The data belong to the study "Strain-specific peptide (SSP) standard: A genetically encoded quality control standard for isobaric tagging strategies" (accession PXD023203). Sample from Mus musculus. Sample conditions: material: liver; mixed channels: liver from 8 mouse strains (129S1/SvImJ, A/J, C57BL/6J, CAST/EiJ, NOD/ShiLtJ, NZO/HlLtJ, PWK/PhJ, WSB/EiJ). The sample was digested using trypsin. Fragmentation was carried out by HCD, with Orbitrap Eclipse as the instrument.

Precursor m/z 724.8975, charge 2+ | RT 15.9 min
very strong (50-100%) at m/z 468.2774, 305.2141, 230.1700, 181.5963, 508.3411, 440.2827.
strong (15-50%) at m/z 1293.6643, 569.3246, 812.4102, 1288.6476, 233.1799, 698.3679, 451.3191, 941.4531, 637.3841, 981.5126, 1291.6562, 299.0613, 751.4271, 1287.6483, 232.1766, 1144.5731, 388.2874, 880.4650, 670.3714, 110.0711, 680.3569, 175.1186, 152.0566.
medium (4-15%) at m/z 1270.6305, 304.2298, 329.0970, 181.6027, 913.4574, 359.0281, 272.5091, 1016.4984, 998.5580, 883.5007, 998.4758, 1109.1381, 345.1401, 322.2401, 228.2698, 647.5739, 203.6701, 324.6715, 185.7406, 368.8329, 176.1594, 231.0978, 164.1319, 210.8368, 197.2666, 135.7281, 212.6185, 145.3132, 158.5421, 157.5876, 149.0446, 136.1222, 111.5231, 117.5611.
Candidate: [+304.2071]-YTENEGK[+304.2071] [high]
Calculated monoisotopic mass: 1447.7804 Da
Precursor mass error: +0.0 ppm
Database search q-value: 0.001
Source protein: Heat shock 70 kDa protein 4 (Hspa4, Q61316)
Location: 598-604
Protein's organism: Mus musculus
Measured neutral mass: 1447.780 Da
Peptide ends: one end was not made by the enzyme
Assigned peaks: 305.2141 cleaved tag, 345.1401 int TEN, 440.2827 a1, 451.3191 y1, 468.2774 b1, 508.3411 y2, 569.3246 b2, 637.3841 y3, 670.3714 a3, 680.3569 b3-18, 698.3679 b3, 751.4271 y4, 812.4102 b4, 880.4650 y5, 913.4574 a5, 941.4531 b5, 981.5126 y6, 998.4758 b6